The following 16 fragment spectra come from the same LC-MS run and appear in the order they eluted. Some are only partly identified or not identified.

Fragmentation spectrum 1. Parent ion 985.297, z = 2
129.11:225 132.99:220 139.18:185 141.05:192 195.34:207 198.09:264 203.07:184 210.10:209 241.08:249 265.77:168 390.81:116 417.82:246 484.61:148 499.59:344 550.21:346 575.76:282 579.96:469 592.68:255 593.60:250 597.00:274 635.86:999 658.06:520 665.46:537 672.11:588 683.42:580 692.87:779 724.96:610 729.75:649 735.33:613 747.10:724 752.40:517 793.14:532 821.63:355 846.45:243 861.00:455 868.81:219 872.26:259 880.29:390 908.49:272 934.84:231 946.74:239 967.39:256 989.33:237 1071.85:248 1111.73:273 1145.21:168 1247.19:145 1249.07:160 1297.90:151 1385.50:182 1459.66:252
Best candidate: no peptide assigned

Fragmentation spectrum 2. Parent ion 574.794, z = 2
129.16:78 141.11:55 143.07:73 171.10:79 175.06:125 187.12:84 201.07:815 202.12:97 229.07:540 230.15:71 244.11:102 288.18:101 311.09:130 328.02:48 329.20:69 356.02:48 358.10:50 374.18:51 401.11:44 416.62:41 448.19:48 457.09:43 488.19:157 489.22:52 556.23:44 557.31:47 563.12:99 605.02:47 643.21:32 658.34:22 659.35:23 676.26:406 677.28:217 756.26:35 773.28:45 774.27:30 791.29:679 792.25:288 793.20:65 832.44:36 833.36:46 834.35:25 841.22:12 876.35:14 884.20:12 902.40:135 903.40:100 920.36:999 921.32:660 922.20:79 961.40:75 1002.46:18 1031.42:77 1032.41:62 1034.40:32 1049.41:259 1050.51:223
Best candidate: VEEDTSSILR 99%
Organism: Xenopus laevis
Stretches of unproven order: T5-S6
Peak labels: 175.06 = y1 | 201.07 = a2 | 229.07 = b2 | 288.18 = y2 | 358.10 = b3 | 401.11 = y3 | 488.19 = y4 | 489.22 = y4 isotope | 556.23 = b5-H2O | 557.31 = y5-H2O | 643.21 = b6-H2O | 658.34 = y6-H2O | 659.35 = y6-NH3 | 676.26 = y6 | 677.28 = y6 isotope | 773.28 = y7-H2O | 791.29 = y7 | 792.25 = y7 isotope | 833.36 = a8 | 902.40 = y8-H2O | 920.36 = y8 | 921.32 = y8 isotope | 1031.42 = y9-H2O | 1049.41 = y9

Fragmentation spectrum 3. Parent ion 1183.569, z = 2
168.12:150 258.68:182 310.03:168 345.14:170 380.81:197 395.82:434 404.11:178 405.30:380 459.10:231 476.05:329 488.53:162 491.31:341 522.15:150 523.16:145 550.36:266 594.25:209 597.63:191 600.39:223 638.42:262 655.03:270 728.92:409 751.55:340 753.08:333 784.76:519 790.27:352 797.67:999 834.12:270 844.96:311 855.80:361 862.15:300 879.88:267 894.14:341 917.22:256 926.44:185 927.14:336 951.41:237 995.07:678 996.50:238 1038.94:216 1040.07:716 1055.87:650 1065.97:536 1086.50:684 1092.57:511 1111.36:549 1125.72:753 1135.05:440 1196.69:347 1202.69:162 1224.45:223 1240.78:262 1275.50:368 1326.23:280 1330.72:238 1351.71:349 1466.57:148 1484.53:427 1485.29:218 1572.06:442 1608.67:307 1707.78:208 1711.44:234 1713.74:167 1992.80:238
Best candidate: KEYSFKVEDDENEHQLSLR 90%
Stretches of unproven order: K1-F5, K6-V7, E8-D9, N12-E13, H14-Q15, L16-S17, L18-R19
Peak labels: 404.11 = b3-NH3 | 488.53 = y4 | 638.42 = b5-NH3 | 655.03 = b5 | 753.08 = y6 | 996.50 = y8 | 1040.07 = b17 2+ | 1125.72 = y9 | 1224.45 = b10-NH3 | 1240.78 = y10 | 1466.57 = b12-H2O or y12-H2O | 1484.53 = y12 | 1711.44 = y14

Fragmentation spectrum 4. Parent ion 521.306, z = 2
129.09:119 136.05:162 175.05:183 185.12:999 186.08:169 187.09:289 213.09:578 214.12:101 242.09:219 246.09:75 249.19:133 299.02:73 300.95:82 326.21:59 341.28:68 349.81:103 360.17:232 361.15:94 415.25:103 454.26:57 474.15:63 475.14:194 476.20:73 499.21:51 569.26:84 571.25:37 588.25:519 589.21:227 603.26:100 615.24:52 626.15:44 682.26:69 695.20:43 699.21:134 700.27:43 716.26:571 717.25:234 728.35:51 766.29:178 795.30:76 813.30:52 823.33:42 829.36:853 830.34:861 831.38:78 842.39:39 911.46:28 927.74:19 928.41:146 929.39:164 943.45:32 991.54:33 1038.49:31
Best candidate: IVLQIDNAR 50%; else LVLQIDNAR 50%
Leucine and isoleucine cannot be told apart here.
Peak labels (best match): 175.05 = y1 | 185.12 = a2 | 213.09 = b2 | 246.09 = y2 | 326.21 = b3 | 349.81 = y6-H2O 2+ | 360.17 = y3 | 415.25 = y7 2+ | 454.26 = b4 | 475.14 = y4 | 476.20 = y4 isotope | 571.25 = y5-NH3 | 588.25 = y5 | 589.21 = y5 isotope | 682.26 = b6 | 699.21 = y6-NH3 | 700.27 = y6-NH3 isotope | 716.26 = y6 | 717.25 = y6 isotope | 829.36 = y7 | 911.46 = y8-NH3 | 928.41 = y8

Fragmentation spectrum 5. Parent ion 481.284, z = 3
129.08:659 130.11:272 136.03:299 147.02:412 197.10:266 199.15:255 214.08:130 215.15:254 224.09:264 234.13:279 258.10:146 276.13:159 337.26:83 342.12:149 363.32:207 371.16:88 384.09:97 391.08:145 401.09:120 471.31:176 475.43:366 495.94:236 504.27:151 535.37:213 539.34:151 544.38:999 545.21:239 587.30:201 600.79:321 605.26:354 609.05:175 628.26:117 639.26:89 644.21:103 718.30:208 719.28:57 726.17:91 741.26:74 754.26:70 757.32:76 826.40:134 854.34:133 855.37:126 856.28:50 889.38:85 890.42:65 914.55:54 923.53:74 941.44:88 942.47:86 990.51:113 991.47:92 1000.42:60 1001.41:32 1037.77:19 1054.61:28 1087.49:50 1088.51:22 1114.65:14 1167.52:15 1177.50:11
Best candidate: QLLPTGLRESISK 99%
Stretches of unproven order: Q1-L2, G6-I11
Peak labels: 129.08 = y1-H2O | 147.02 = y1 | 214.08 = a2 | 224.09 = b2-H2O | 234.13 = y2 | 337.26 = b3-H2O | 363.32 = y10 3+ | 401.09 = y11 3+ | 475.43 = parent-H2O 3+ | 495.94 = y9 2+ or b9-H2O 2+ | 535.37 = b5-H2O or y10-H2O 2+ | 539.34 = b10-H2O 2+ | 544.38 = y10 2+ | 600.79 = y11 2+ | 605.26 = b11 2+ | 889.38 = y8 | 990.51 = y9 | 1087.49 = y10 | 1088.51 = y10 isotope

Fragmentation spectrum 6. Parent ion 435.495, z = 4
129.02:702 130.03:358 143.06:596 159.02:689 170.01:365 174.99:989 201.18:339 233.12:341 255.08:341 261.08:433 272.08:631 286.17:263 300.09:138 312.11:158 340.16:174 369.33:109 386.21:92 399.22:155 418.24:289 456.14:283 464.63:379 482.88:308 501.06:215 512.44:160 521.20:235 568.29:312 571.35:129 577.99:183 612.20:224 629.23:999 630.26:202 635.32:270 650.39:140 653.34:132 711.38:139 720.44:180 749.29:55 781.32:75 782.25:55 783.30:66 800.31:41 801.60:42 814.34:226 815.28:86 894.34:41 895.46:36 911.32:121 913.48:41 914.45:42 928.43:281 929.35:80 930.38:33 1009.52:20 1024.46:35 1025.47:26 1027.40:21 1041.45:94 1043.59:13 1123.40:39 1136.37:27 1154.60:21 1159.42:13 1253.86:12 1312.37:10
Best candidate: unassigned

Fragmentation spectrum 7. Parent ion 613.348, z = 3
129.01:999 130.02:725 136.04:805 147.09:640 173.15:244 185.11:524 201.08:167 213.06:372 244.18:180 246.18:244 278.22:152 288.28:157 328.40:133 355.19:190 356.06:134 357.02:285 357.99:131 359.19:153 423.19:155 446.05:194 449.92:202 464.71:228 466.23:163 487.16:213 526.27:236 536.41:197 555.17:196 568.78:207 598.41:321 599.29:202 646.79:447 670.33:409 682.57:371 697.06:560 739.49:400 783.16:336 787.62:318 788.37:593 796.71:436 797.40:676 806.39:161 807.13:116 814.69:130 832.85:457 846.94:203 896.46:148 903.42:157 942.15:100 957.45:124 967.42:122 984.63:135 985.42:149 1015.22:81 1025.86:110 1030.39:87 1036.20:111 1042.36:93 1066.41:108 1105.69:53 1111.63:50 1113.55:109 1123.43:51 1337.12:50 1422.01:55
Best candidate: RLREIFSAFGNTLSVK 75%; else other 25%
Peak labels: 129.01 = a1 or y1-H2O | 136.04 = b2 2+ | 147.09 = y1 | 246.18 = y2 | 278.22 = b4 2+ | 446.05 = y4 | 487.16 = b8 2+ | 555.17 = b4 | 646.79 = b11 2+ | 697.06 = b12 2+ | 796.71 = b14 2+ | 846.94 = b15 2+

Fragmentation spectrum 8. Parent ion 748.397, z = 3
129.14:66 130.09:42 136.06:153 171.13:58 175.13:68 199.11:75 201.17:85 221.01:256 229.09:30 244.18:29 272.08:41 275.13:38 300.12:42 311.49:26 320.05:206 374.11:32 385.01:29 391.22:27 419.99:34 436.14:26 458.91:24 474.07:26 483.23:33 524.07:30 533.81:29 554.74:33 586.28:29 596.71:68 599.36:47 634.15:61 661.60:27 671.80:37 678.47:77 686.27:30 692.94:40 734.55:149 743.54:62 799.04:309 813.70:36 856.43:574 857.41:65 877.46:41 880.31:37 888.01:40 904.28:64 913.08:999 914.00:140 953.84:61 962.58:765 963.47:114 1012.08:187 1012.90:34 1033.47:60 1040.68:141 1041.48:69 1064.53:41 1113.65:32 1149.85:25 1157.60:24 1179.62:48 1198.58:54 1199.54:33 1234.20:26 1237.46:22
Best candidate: no peptide assigned

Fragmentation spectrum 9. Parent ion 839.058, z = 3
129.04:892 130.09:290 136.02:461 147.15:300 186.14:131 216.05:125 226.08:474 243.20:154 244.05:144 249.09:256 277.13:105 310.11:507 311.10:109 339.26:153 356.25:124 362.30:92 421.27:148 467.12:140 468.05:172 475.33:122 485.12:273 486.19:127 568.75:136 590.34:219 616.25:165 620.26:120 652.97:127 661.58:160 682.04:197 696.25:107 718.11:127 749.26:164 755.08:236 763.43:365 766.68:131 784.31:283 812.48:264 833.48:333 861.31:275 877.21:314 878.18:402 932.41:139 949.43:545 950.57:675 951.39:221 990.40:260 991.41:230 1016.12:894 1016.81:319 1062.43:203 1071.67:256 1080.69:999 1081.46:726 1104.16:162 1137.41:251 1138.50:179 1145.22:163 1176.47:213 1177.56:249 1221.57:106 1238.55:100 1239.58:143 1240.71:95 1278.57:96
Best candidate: [Acetyl]-ANKEMFEDTVEERVINEEYK 99%
Organism: Xenopus laevis
Stretches of unproven order: A1-K3, T9-E11, E12-V14, I15-E18
Peak labels: 129.04 = y1-H2O | 136.02 = immonium Y | 147.15 = y1 | 243.20 = b4 2+ | 310.11 = y2 | 356.25 = b3 | 421.27 = y3-H2O | 467.12 = b4-H2O | 485.12 = b4 | 590.34 = y9 2+ | 616.25 = b5 | 755.08 = y12 2+ | 763.43 = b6 | 812.48 = y13 2+ | 833.48 = parent-H2O 3+ | 861.31 = b14 2+ | 877.21 = y14 2+ | 950.57 = y15 2+ | 990.40 = b8-NH3 | 1016.12 = y16 2+ | 1071.67 = y17-H2O 2+ | 1080.69 = y17 2+

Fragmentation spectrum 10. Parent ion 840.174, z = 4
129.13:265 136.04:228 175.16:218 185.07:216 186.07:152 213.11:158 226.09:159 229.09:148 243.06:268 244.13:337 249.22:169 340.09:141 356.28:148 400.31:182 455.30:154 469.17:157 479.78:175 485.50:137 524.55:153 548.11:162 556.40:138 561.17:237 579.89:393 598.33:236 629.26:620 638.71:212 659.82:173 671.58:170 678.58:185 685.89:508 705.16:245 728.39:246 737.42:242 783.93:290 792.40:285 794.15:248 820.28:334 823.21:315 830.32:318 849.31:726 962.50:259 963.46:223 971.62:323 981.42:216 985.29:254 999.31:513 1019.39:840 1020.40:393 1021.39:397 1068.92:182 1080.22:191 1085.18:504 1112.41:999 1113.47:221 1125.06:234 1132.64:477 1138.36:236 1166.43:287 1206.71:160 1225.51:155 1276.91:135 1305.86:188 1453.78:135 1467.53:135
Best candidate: VTHPSHGTVGGQVLTLGQGDVGQLGLGEDIMER 90%
Stretches of unproven order: V1-Q12, T15-D20, G22-Q23, E28-E32
Peak labels: 175.16 = y1 | 579.89 = b12 2+ | 629.26 = b13 2+ | 685.89 = b14 2+ | 783.93 = b16-H2O 2+ | 792.40 = y6 | 849.31 = y7 | 962.50 = y8 | 971.62 = b20 2+ | 1019.39 = y9 | 1020.40 = y9 isotope | 1021.39 = b21 2+ | 1132.64 = y10

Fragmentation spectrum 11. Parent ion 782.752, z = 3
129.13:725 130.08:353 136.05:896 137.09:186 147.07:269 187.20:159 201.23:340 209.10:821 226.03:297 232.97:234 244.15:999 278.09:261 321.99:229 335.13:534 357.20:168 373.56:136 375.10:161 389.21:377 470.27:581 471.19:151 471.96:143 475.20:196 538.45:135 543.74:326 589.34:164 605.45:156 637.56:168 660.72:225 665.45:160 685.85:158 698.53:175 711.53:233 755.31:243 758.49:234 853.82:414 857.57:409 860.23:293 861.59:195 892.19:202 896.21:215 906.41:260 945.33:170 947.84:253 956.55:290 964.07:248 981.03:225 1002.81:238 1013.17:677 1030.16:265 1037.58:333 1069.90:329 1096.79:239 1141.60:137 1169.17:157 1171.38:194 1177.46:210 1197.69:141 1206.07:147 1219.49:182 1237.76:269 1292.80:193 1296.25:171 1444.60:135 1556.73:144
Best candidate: AHILTALAIIEYNRGEFDTAK 90%
Stretches of unproven order: A1-H2, T5-I10, E11-Y12, N13-A20
Peak labels: 129.13 = y1-H2O | 136.05 = immonium Y | 147.07 = y1 | 209.10 = b2 | 321.99 = b3 | 589.34 = b6-H2O or b16 3+ | 665.45 = y11 2+ | 861.59 = y15-H2O 2+ | 906.41 = y8-NH3 or y16 2+ | 956.55 = y17 2+ | 1013.17 = y18 2+ | 1037.58 = y9 | 1069.90 = y19 2+

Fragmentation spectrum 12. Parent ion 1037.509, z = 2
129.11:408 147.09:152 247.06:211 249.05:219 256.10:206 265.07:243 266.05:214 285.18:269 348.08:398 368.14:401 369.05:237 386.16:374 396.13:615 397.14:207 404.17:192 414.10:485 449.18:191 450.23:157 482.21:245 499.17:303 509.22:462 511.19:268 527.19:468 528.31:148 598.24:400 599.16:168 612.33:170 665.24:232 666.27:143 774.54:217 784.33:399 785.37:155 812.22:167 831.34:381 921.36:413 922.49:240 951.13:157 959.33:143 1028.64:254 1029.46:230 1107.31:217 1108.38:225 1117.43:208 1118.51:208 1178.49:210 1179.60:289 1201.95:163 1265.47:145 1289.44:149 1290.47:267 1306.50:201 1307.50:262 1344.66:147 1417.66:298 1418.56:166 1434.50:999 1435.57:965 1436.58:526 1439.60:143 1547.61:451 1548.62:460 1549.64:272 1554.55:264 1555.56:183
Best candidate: EGGGLLIGAQAWHWSYSNK 99%
Organism: Xenopus laevis
Stretches of unproven order: E1-L5, G8-A9, S17-N18
Peak labels: 129.11 = y1-H2O | 147.09 = y1 | 348.08 = y3 | 386.16 = a5 | 396.13 = b5-H2O | 397.14 = b5-H2O isotope | 414.10 = b5 | 499.17 = a6 | 509.22 = b6-H2O | 511.19 = y4 | 527.19 = b6 | 528.31 = b6 isotope | 598.24 = y5 | 599.16 = y5 isotope | 612.33 = a7 | 774.54 = y13 2+ | 784.33 = y6 | 785.37 = y6 isotope | 831.34 = y14 2+ | 921.36 = y7 | 922.49 = y7 isotope | 1028.64 = parent-H2O 2+ | 1107.31 = y8 | 1178.49 = y9 | 1289.44 = y10-NH3 | 1290.47 = b13 | 1306.50 = y10 | 1434.50 = y12 | 1435.57 = y12 isotope | 1547.61 = y13 | 1548.62 = y13 isotope

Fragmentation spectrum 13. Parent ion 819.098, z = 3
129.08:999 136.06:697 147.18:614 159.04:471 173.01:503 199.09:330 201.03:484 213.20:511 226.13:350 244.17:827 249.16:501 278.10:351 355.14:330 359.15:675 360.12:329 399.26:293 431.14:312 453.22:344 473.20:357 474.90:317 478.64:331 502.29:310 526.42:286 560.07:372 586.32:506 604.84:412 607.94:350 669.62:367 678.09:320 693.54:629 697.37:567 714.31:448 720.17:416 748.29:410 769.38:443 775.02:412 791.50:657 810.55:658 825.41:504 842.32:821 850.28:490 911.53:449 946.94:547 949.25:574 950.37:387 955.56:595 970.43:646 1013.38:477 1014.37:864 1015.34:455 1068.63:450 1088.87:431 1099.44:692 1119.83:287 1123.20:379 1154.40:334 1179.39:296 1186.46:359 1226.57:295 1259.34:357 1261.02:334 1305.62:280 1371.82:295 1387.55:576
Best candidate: no peptide assigned

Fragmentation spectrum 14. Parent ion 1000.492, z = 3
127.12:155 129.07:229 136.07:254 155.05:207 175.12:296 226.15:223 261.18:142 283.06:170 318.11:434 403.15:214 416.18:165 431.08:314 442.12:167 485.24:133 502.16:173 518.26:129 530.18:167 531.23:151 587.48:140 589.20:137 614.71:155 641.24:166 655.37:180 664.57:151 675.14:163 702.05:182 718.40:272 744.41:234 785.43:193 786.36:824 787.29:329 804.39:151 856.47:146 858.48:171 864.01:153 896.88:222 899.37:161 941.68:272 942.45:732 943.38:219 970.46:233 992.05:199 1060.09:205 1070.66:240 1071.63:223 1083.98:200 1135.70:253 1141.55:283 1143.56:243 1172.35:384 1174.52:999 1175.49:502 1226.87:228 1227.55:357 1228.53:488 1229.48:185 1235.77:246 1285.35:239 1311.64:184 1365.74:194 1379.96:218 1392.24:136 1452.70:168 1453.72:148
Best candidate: GPYLVQSDGTVPFWSHSGNAIPSADQIR 99%
Stretches of unproven order: G1-P2, Q6-D8, G9-V11, P12-W14, G18-N19, A20-I21, P22-A24, Q26-I27
Peak labels: 127.12 = a2 | 136.07 = immonium Y | 155.05 = b2 | 175.12 = y1 | 318.11 = b3 | 403.15 = a4 | 416.18 = y3 | 431.08 = b4 | 530.18 = b5 | 531.23 = y4 | 641.24 = b6-NH3 | 786.36 = y7 | 787.29 = y7 isotope | 899.37 = y8 or b9-H2O | 942.45 = y17 2+ | 970.46 = y9 | 1070.66 = y20 2+ | 1141.55 = y11 | 1228.53 = y12 | 1229.48 = y12 isotope | 1235.77 = y23 2+ | 1285.35 = y24 2+ | 1365.74 = y13 | 1452.70 = y14 | 1453.72 = y14 isotope

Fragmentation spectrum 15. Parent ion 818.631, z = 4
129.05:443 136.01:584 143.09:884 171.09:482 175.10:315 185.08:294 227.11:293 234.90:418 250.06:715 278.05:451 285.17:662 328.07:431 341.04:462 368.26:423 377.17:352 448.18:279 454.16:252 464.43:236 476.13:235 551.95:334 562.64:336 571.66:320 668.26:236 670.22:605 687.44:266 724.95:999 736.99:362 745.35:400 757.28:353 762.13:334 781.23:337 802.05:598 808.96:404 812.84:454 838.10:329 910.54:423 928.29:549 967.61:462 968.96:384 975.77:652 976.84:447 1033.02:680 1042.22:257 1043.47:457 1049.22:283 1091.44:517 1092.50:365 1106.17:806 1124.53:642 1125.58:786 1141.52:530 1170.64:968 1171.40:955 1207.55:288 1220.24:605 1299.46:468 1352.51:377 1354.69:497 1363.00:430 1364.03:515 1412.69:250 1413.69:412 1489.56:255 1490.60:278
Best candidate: AVNYVGAGTVEFIMDSKHNFYFMEMNTR 99%
Stretches of unproven order: A1-V2, G6-A7, G8-T9, F12-I13, D15-K17, N19-F20, M23-T27
Peak labels: 136.01 = immonium Y | 143.09 = a2 | 171.09 = b2 | 175.10 = y1 | 285.17 = b3 | 448.18 = b4 | 781.23 = y6 | 910.54 = y14 2+ | 928.29 = y7 | 975.77 = y15 2+ | 1091.44 = y8 | 1092.50 = y8 isotope | 1106.17 = y17 2+ | 1170.64 = y18 2+ | 1220.24 = y19 2+ | 1299.46 = y21 2+ | 1352.51 = y10 | 1363.00 = y23 2+ | 1412.69 = y24 2+ | 1489.56 = y11

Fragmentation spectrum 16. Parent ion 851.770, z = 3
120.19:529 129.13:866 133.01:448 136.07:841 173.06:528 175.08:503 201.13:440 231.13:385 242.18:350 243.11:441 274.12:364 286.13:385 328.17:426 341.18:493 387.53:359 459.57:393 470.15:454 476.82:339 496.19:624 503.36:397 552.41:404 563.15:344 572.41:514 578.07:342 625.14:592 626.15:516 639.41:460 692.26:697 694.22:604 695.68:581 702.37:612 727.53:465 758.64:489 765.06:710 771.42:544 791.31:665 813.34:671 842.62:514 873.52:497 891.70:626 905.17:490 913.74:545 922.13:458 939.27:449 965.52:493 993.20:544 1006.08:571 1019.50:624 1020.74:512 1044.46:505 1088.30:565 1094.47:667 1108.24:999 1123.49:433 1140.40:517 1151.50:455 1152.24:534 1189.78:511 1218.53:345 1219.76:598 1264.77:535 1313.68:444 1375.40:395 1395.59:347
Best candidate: no peptide assigned

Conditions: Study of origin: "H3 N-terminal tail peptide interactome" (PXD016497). Derived from Xenopus laevis. Streptavidin beads carrying biotinylated H3.3 tail peptides incubated with interphase or mitotic egg extracts, washed, on-bead trypsin/LysC digestion, C18 StageTip desalting; RSLCnano nanoLC coupled to an Orbitrap Fusion Tribrid; Sequest HF search (Proteome Discoverer). Recorded for this sample: material: egg extract; extract: biotinylated H3.3 N-terminal tail peptide pull-down, streptavidin beads. The protease used was trypsin. Fragmentation was done with HCD. Fragment tolerance: 0.5 m/z.